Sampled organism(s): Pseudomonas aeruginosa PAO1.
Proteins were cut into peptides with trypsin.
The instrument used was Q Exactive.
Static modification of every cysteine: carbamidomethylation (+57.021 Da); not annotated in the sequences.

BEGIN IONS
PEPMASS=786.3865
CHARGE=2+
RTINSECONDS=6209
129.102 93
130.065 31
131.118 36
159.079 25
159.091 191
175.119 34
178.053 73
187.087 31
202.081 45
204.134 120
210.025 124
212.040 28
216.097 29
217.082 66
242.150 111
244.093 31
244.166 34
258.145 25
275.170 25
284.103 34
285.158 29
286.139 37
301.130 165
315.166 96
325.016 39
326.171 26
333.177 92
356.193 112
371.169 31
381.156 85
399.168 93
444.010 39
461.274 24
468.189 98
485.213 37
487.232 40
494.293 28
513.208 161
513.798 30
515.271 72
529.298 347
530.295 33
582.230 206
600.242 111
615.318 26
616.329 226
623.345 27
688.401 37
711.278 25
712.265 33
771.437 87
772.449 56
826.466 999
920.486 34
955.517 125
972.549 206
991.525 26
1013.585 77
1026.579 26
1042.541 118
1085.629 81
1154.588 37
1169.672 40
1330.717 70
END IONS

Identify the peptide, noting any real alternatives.
QTWNSEPLSPVEGK
Chance of being right: 0.99
Could also be: none found

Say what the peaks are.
[(826.466, "y(8)"), (529.298, "y(5)"), (616.329, "y(6)"), (159.091, "Imm-W"), (301.130, "internal-WN"), (513.208, "b(4)-NH3"), (955.517, "y(9)"), (204.134, "y(2)"), (1042.541, "y(10)"), (600.242, "b(5)-NH3"), (315.166, "y(3)-H2O"), (129.102, "y(1)-H2O"), (399.168, "b(3)-NH3"), (333.177, "y(3)"), (217.082, "internal-SE"), (202.081, "internal-NS"), (286.139, "internal-VEG"), (494.293, "internal-PLSPV"), (326.171, "internal-PVE")]

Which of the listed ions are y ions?
y2, y3, y5, y6, y8, y9 and y10.